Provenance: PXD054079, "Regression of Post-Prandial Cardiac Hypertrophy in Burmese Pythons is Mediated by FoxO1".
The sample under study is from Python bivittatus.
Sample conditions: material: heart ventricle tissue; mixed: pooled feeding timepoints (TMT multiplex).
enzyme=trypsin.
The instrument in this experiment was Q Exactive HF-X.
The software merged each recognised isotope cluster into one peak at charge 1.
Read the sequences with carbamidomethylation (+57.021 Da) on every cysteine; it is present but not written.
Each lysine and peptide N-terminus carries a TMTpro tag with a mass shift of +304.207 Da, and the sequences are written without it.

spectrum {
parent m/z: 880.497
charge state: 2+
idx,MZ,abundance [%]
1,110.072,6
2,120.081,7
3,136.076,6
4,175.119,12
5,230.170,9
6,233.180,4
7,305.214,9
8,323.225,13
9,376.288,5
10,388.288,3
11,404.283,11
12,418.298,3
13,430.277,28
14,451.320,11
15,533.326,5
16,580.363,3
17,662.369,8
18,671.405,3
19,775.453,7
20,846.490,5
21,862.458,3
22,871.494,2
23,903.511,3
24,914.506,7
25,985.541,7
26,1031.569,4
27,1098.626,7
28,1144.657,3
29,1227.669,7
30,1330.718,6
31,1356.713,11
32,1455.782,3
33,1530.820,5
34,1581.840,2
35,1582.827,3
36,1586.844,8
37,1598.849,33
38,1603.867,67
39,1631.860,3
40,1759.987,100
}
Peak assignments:
175.12 y1
305.21 intact tag
376.29 a1
404.28 b1
430.28 y4
533.33 b2
662.37 b3
775.45 b4
846.49 b5
871.49 precursor-H2O²⁺
903.51 b6
914.51 y9
985.54 y10
1031.57 b7
1098.63 y11
1144.66 b8
1227.67 y12
1330.72 b10
1356.71 y13
1759.99 precursor
Proposed sequence: VEQ[Deamidated]LAGQLADLAAR
Confidence: 99%
Molecular formula: C70[13C]7H131N19[15N]2O25; Theoretical neutral mass: 1758.9801 Da; Cleavages seen: 10 of 13; Order not shown by the fragments: A9-D10, L11-A13